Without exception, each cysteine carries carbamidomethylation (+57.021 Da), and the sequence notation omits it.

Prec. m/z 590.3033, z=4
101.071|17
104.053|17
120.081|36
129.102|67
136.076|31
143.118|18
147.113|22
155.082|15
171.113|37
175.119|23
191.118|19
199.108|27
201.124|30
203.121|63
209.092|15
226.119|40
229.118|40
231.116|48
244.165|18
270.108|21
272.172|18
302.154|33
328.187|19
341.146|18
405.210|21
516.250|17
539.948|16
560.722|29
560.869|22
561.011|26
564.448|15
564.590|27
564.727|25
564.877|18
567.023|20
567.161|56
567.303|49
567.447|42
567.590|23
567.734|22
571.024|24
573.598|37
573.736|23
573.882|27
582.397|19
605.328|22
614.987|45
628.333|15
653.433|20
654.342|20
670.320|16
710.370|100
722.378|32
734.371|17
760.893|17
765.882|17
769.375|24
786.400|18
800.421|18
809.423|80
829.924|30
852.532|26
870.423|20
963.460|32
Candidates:
  MVAVDPGAPTPEEHAQGAVTKPR | 0.90
Modifications: none; Bond coverage: 9 of 22; From protein: Inositol-trisphosphate 3-kinase C (ITPKC, Q96DU7); Protein positions: 514-536; Measured neutral mass: 2357.184 Da; Order not shown by the fragments: M1-V2, V4-D5, P6-G7, P11-K21
Peak identities:
101.071	imm(Q)
104.053	imm(M)
175.119	y(1)
203.121	a(2)
226.119	internal-PGA
231.116	b(2)
270.108	internal-DPG
272.172	y(2)
302.154	b(3)
341.146	internal-DPGA
516.250	b(5)
539.948	y(15) 3+
614.987	y(18) 3+
670.320	b(7)
710.370	y(13) 2+
760.893	y(14) 2+
800.421	y(15)-H2O 2+
809.423	y(15) 2+

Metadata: Sample source (organism): Homo sapiens. Experimental condition: strain: HEK293T; medium: DMEM with 10% fetal calf serum and 2 mM glutamine; method: Q Exactive, HCD, label-free. Digest: trypsin. The fragmentation method was HCD.